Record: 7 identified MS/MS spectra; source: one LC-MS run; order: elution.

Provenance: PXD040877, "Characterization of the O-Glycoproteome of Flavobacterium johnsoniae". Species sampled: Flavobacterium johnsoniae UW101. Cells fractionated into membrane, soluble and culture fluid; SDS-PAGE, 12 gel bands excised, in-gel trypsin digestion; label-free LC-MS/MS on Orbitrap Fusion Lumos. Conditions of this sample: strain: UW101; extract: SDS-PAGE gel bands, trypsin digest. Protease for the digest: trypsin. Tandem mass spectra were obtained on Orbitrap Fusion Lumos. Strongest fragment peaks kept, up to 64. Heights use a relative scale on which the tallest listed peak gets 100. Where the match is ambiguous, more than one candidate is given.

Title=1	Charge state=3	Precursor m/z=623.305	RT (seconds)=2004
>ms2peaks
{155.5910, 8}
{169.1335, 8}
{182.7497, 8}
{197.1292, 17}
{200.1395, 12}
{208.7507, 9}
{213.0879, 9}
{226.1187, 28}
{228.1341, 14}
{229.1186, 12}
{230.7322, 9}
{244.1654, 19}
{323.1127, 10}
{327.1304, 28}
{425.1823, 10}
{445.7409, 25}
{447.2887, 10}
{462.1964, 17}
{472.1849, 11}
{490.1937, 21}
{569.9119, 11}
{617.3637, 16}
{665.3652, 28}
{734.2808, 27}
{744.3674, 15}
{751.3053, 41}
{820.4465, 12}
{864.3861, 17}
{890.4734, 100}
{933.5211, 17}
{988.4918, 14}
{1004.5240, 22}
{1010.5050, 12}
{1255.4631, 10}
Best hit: PDNYFNINPQEFNKK
Assignment confidence: 0.99
Assignments:
ion	m/z
y5+	665.37
y7+	890.47
y7++	445.74
y8+	1004.52
b2+	213.09
b3+	327.13
b4+	490.19
b6+	751.31
b7+	864.39
b4-H2O+	472.18
b6-NH3+	734.28
a4+	462.20
int(NI-CO)	200.14
int(PQ)	226.12
int(NI)	228.13
int(NYF)	425.18
int(PQEFNK)	744.37

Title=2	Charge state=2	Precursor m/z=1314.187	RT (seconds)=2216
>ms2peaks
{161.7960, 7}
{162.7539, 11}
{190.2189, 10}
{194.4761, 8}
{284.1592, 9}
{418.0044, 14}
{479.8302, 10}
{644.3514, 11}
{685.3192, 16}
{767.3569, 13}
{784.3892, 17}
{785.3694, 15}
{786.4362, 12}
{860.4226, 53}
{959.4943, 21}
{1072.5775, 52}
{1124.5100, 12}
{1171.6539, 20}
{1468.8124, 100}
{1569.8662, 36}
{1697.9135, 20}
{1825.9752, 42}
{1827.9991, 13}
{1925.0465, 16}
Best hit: TANTSVEVQQTPSLVIVSEQQNVR
Assignment confidence: 0.90
Assignments:
ion	m/z
y5+	644.35
y7+	860.42
y8+	959.49
y9+	1072.58
y10+	1171.65
y13+	1468.81
y14+	1569.87
y15+	1697.91
y16+	1825.98
y17+	1925.05
b7-H2O+	685.32
b8-H2O+	784.39
b8-NH3+	785.37

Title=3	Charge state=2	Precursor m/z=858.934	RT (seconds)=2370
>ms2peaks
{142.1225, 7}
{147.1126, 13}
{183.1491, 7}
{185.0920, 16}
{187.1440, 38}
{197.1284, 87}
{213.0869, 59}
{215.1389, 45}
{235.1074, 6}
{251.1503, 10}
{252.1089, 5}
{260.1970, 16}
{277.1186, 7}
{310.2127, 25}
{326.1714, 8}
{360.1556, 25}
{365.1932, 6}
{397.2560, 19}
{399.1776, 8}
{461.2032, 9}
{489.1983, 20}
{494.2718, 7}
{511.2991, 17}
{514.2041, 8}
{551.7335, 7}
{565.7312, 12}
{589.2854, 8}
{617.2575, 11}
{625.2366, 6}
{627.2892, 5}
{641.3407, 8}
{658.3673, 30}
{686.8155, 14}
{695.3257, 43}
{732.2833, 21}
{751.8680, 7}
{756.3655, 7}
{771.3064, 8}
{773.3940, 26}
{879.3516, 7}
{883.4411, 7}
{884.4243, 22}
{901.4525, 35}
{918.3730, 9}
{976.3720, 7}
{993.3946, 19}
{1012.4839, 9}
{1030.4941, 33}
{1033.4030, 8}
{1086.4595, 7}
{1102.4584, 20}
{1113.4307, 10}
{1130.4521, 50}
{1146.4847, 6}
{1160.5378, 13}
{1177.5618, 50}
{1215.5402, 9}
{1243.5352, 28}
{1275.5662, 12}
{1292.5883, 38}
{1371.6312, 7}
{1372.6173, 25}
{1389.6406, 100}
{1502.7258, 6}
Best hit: ITLPDFEQDFNHIK
Assignment confidence: 0.99
Assignments:
ion	m/z
y1+	147.11
y2+	260.20
y3+	397.26
y4+	511.30
y5+	658.37
y6+	773.39
y7+	901.45
y8+	1030.49
y9+	1177.56
y9++	589.29
y10+	1292.59
y11+	1389.64
y11++	695.33
y12+	1502.73
y12++	751.87
b2+	215.14
y4-NH3+	494.27
y5-NH3+	641.34
y6-NH3+	756.37
y7-H2O+	883.44
y7-NH3+	884.42
y8-H2O+	1012.48
y9-NH3+	1160.54
y10-NH3+	1275.57
y11-H2O+	1371.63
y11-NH3+	1372.62
y11-NH3++	686.82
b2-H2O+	197.13
b3-H2O+	310.21
a2+	187.14
int(PD-CO)	185.09
int(PD)	213.09
int(HI)	251.15
int(NH)	252.11
int(FE)	277.12
int(LPD)	326.17
int(PDF)	360.16
int(NHI)	365.19
int(FNH)	399.18
int(PDFE)	489.20
int(DFNH)	514.20
int(PDFEQ)	617.26
int(PDFEQD)	732.28

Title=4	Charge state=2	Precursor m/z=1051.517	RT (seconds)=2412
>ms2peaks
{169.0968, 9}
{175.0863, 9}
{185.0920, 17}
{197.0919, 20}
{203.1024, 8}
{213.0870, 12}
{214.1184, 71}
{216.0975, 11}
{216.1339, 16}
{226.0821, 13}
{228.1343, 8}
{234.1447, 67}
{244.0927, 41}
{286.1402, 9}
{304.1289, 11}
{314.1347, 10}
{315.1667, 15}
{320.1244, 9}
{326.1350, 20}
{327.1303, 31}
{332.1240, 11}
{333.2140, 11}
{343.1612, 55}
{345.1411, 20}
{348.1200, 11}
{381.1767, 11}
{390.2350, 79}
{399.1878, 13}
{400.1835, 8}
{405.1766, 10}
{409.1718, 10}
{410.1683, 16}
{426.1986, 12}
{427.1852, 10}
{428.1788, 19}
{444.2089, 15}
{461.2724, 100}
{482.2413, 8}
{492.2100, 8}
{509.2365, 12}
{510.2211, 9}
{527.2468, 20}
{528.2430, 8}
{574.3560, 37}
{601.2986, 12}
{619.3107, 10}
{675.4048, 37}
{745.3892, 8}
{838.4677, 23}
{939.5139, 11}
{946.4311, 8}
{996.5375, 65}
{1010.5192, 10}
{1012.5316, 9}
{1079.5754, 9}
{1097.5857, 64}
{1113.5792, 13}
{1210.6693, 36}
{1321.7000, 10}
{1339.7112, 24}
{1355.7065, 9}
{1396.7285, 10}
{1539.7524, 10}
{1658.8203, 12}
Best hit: VNETTW[Dioxidation]ELTGTYTIAGVSK
Assignment confidence: 0.90
Assignments:
ion	m/z
y2+	234.14
y3+	333.21
y4+	390.24
y5+	461.27
y6+	574.36
y7+	675.40
y8+	838.47
y9+	939.51
y10+	996.54
y11+	1097.59
y12+	1210.67
y13+	1339.71
y15+	1658.82
b2+	214.12
b3+	343.16
b4+	444.21
y2-H2O+	216.13
y11-H2O+	1079.58
y13-H2O+	1321.70
b2-NH3+	197.09
b3-NH3+	326.14
b4-H2O+	426.20
b4-NH3+	427.19
b5-H2O+	527.25
a3+	315.17
int(TT-H2O)	185.09
int(TT)	203.10
int(NE-CO)	216.10
int(NE-H2O)	226.08
int(AGV)	228.13
int(NE)	244.09
int(TW[Dioxidation])	320.12
int(NET-H2O)	327.13
int(NET)	345.14
int(W[Dioxidation]E)	348.12

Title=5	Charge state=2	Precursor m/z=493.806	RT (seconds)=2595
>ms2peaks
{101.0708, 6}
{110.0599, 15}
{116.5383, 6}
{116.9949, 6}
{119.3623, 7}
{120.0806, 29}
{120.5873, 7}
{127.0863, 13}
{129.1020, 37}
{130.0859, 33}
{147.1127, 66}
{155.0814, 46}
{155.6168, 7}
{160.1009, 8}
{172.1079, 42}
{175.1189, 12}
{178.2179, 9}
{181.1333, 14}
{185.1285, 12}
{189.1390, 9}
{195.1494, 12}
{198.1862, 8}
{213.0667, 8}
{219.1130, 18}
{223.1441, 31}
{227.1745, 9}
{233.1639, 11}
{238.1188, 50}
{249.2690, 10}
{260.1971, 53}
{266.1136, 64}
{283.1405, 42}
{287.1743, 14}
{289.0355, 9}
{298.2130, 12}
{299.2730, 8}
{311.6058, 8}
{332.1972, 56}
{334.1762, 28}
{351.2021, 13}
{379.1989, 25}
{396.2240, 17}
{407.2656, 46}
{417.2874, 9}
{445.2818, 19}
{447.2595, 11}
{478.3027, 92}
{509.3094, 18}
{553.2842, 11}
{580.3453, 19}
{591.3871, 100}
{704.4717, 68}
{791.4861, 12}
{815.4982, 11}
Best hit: [Delta:H(2)C(2)]-QQIIAFLK
Assignment confidence: 0.90
Assignments:
ion	m/z
y1+	147.11
y2+	260.20
y3+	407.27
y4+	478.30
y5+	591.39
y6+	704.47
b1+	155.08
b2+	283.14
b3+	396.22
b4+	509.31
b5+	580.35
y1-H2O+	129.10
y1-NH3+	130.09
y7-NH3+	815.50
b2-NH3+	266.11
b3-NH3+	379.20
a1+	127.09
int(IA)	185.13
int(AF)	219.11
int(II)	227.17
int(IIA)	298.21
int(IAF)	332.20
int(IIAF)	445.28
Imm-Q	101.07
Imm-F	120.08

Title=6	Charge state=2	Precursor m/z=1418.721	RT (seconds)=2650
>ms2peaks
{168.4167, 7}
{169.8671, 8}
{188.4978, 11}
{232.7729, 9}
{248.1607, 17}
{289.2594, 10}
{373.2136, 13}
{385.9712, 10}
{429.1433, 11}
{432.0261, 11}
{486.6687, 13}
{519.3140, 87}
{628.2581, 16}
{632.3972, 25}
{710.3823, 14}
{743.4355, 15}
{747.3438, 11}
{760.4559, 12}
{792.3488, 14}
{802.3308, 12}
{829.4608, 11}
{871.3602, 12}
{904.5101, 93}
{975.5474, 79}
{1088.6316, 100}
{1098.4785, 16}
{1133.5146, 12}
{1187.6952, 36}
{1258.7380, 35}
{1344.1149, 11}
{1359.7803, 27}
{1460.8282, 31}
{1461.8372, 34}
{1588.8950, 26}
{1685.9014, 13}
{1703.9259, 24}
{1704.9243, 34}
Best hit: SIDNTNFNNIDGATTAVLAGSQIGTLTK
Assignment confidence: 0.99
Assignments:
ion	m/z
y2+	248.16
y5+	519.31
y6+	632.40
y7+	760.46
y9+	904.51
y10+	975.55
y11+	1088.63
y12+	1187.70
y13+	1258.74
y14+	1359.78
y15+	1460.83
y17+	1588.90
y18+	1703.93
b7+	792.35
b10+	1133.51
y7-NH3+	743.44
y18-H2O+	1685.90
b6-NH3+	628.26
y15+ iso1	1461.84
y18+ iso1	1704.92

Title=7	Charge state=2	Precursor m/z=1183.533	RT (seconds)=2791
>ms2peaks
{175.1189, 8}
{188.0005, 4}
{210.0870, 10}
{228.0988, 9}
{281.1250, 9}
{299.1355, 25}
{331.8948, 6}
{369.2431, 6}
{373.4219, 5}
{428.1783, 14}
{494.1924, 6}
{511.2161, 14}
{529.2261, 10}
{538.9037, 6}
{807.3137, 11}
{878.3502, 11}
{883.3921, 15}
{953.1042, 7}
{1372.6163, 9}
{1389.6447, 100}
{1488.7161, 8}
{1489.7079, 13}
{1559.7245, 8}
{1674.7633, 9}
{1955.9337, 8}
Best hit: [Delta:H(2)C(2)]-NSAETYDAVPYFVFSNSTGDR
Assignment confidence: 0.90
Assignments:
ion	m/z
y1+	175.12
y8+	883.39
y12+	1389.64
y13+	1488.72
y15+	1674.76
b2+	228.10
b3+	299.14
b4+	428.18
b5+	529.23
b7+	807.31
b8+	878.35
y12-NH3+	1372.62
b2-H2O+	210.09
b3-H2O+	281.13
b5-H2O+	511.22
y13+ iso1	1489.71